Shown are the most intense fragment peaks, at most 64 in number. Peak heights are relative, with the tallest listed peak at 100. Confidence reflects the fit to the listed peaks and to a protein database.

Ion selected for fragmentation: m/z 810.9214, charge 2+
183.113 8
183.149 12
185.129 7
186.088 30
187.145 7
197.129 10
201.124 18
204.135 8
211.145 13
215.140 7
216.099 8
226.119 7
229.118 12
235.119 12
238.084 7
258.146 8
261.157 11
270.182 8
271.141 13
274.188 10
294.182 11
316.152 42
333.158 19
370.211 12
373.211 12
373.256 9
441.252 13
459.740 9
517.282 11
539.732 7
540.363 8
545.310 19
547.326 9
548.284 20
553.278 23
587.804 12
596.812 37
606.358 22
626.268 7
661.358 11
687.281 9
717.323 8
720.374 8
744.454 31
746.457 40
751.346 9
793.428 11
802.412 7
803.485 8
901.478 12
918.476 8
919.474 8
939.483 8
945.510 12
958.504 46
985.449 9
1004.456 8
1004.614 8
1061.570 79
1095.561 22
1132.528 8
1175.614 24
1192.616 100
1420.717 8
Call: TVDLPHGLQDGDVVR
Confidence in the match: secure
Precursor error: +0.9 ppm
Matched intensity: 37%
Bond coverage: 9 of 14
Taxon: Saccharomyces cerevisiae
Precursor neutral mass: 1619.828 Da
Termini: one end was not made by the enzyme
Labelled peaks: 1192.62 (y11); 958.50 (y9); 316.15 (b3); 596.81 (y11^2); 1095.56 (y10); 548.28 (y10^2); 545.31 (y5); 201.12 (b2); 901.48 (y8); 587.80 (y11-H2O^2); 274.19 (y2); 373.26 (y3); 183.11 (b2-H2O); 1420.72 (y13); 720.37 (b7); 802.41 (parent-NH3^2)

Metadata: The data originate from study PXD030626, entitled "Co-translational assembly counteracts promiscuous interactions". Origin (species): Saccharomyces cerevisiae. The sample: material: affinity pull-down eluate. The digesting enzyme was trypsin. Source instrument: Orbitrap Fusion Lumos. Note that fragments of known charge are reported as if singly charged.